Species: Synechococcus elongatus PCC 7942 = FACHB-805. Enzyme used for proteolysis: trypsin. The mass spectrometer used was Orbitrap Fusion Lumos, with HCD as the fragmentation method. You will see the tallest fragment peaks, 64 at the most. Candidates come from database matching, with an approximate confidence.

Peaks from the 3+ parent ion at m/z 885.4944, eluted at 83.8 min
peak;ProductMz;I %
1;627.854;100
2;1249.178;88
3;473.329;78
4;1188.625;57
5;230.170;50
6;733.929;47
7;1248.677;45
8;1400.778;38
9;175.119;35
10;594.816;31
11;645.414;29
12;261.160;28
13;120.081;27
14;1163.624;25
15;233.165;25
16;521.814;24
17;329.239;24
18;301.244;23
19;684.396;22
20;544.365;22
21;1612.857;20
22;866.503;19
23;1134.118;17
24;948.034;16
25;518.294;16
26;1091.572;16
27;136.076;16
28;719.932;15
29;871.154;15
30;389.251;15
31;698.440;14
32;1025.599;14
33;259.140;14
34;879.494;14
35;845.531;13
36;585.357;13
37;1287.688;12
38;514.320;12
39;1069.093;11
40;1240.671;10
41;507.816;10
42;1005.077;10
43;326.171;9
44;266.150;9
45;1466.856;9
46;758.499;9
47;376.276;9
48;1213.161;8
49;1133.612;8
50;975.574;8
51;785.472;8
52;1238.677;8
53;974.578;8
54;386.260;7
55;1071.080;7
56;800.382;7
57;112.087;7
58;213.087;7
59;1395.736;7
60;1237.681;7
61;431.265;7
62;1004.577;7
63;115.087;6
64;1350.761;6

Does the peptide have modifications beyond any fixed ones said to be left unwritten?
Yes. To report: a TMT 6/10/11-plex tag on the N-terminus.

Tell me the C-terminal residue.
R, arginine.

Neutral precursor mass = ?
It comes to 2653.461 Da, via (m/z − 1.00728) × 3.

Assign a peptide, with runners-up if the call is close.
(tmt)-VGQALSTRPDLVPPAYLEELTR (prob. 0.99)

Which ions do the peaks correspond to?
| m/z | ion |
|---|---|
| 112.09 | Imm-R-NH3 |
| 136.08 | Imm-Y |
| 175.12 | y1+ |
| 213.09 | int PD |
| 230.17 | cleaved tag |
| 259.14 | y2-NH3+ |
| 266.15 | int PPA |
| 301.24 | a1+ |
| 326.17 | int PDL |
| 329.24 | b1+ |
| 386.26 | b2+ |
| 389.25 | y3+ |
| 514.32 | b3+ |
| 518.29 | y4+ |
| 521.81 | b8++ |
| 585.36 | b4+ |
| 594.82 | y10++ |
| 627.85 | b10++ |
| 684.40 | b11++ |
| 698.44 | b5+ |
| 733.93 | b12++ |
| 785.47 | b6+ |
| 866.50 | b15++ |
| 879.49 | precursor-H2O+++ |
| 948.03 | b16++ |
| 1004.58 | b17++ |
| 1005.08 | b17++ M+1 |
| 1025.60 | b8-NH3+ |
| 1069.09 | b18++ |
| 1071.08 | y19++ |
| 1091.57 | y9+ |
| 1133.61 | b19++ |
| 1134.12 | b19++ M+1 |
| 1163.62 | y21++ |
| 1188.63 | y10+ |
| 1237.68 | b10-NH3+ |
| 1238.68 | b10-NH3+ M+1 |
| 1287.69 | y11+ |
| 1350.76 | b11-NH3+ |
| 1400.78 | y12+ |
| 1466.86 | b12+ |
| 1612.86 | y14+ |

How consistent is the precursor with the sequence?
Expected m/z 885.4953; deviation -1.1 ppm.